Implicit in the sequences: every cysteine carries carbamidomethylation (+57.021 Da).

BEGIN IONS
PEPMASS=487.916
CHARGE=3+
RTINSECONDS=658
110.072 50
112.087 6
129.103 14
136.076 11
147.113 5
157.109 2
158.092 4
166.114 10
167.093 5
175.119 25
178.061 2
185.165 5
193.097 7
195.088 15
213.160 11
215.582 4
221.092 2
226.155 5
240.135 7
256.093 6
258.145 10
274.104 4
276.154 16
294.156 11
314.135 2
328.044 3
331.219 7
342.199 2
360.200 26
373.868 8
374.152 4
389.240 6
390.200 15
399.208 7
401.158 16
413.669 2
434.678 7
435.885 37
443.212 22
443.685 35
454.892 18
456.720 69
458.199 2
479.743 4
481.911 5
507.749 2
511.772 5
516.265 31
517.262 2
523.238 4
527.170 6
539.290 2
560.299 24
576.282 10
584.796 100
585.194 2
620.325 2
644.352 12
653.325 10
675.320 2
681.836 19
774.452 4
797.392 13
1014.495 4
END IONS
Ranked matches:
- VGHHCARPVCLR (prob. 0.99)
PTMs: only the fixed ones
Chemical formula: C60H100N24O15S2
Monoisotopic mass: 1460.7241 Da
Intensity explained: 47%
Bond coverage: 6 of 11
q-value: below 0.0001
Protein: Cysteine desulfurase (csdB, Q0RH33)
Protein positions: 399-410
Taxon: Frankia alni
Fragment ions: 110.07 [immonium H]; 112.09 [immonium R-17]; 129.10 [a2]; 157.11 [y1-18]; 158.09 [y1-17]; 175.12 [y1]; 294.16 [b3]; 390.20 [y9^3]; 435.89 [y10^3]; 454.89 [y11^3]; 481.91 [parent-18^3]; 516.27 [y8^2]; 576.28 [y9-17^2]; 584.80 [y9^2]; 644.35 [y5]; 653.33 [y10^2]; 681.84 [y11^2]

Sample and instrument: The sample derives from Frankia alni ACN14a. Recorded for this sample: strain: ACN14a. Protease for the digest: trypsin. The mass spectrometer used for acquisition was Q Exactive.